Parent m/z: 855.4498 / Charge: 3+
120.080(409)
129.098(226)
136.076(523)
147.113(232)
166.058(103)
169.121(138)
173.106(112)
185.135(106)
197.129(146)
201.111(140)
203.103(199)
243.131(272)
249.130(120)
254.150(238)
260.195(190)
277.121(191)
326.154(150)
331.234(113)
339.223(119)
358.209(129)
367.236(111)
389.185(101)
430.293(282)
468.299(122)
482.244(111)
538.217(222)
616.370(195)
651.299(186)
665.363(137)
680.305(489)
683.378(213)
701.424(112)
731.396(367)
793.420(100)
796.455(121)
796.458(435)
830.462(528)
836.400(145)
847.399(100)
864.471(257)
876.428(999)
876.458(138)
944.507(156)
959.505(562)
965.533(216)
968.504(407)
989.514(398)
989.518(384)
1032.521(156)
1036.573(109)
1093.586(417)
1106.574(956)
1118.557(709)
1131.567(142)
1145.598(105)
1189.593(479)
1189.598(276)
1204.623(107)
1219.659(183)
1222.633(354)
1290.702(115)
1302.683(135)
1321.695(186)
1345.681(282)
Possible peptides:
  GVPPMPAGEPVLEAIFEVDAN(+0.98)GILK [probable]
Modified residues: deamidation on N21
Elemental formula: C117H186N26O36S
Stretches of unproven order: G1-V2, P4-M5, P6-E9, P10-V11, A20-I23
Explained peaks: 147.113 is y1, 260.195 is y2, 616.370 is y6, 731.396 is y7, 830.462 is y8, 959.505 is y9, 1106.574 is y10, 1219.659 is y11, 1290.702 is y12, 1204.623 is y23^2, 254.150 is b3, 482.244 is b5, 836.400 is b9, 1032.521 is b11, 1145.598 is b12, 1345.681 is b14, 326.154 is int. PPM, 120.080 is F immonium

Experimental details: The enzyme used for digestion was trypsin.